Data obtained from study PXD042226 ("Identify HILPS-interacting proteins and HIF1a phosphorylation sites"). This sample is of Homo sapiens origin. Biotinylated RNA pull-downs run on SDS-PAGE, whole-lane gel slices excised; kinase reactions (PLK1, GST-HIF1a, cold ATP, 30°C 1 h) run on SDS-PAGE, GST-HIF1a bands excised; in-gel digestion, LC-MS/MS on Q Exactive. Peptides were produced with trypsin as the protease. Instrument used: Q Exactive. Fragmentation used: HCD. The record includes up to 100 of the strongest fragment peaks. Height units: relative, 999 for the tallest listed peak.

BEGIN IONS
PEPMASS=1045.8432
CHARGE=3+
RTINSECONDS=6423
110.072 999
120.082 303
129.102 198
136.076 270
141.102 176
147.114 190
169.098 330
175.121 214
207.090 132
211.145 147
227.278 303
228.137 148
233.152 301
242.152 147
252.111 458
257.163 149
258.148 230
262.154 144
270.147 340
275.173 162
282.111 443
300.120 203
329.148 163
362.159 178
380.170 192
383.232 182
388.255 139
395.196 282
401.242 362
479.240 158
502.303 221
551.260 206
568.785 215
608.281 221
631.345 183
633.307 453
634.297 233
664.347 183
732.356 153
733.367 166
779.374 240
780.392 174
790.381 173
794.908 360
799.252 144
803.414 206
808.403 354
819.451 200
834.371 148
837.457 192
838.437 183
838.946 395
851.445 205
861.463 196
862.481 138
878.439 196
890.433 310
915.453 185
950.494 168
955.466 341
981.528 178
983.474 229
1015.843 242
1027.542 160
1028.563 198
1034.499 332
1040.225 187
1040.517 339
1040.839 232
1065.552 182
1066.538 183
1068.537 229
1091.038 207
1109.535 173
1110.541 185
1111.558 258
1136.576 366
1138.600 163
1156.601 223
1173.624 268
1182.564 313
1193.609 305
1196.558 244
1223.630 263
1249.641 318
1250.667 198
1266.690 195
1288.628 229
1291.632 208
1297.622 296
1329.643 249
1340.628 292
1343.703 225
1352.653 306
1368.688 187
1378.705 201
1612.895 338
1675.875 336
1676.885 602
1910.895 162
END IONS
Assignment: HNQVESIFLSAIDMYGHQFC[Propionamide]IENLQK
P(correct): 0.90
Close rivals: none
Modifications: propionamide on C20; Chemical formula: C139H211N37O42S2; Bond coverage: 16 of 25; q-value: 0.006; Protein: Acetyl-CoA carboxylase 1 (ACACA, Q13085); Location: 1097-1122; Neutral mass: 3134.508 Da
Annotated peaks: immonium H = 110.07, immonium F = 120.08, y1-H2O = 129.10, immonium Y = 136.08, y1 = 147.11, b2 = 252.11, y2-H2O = 257.16, y2-NH3 = 258.15, y2 = 275.17, b3-H2O = 362.16, b3 = 380.17, y3 = 388.26, b4 = 479.24, y4 = 502.30, b5 = 608.28, y5 = 631.35, b7-H2O = 790.38, b7 = 808.40, b8 = 955.47, y17(2+) = 1034.50, y8 = 1065.55, y18(2+) = 1091.04, b19(2+) = 1109.54, y9 = 1193.61, b20(2+) = 1196.56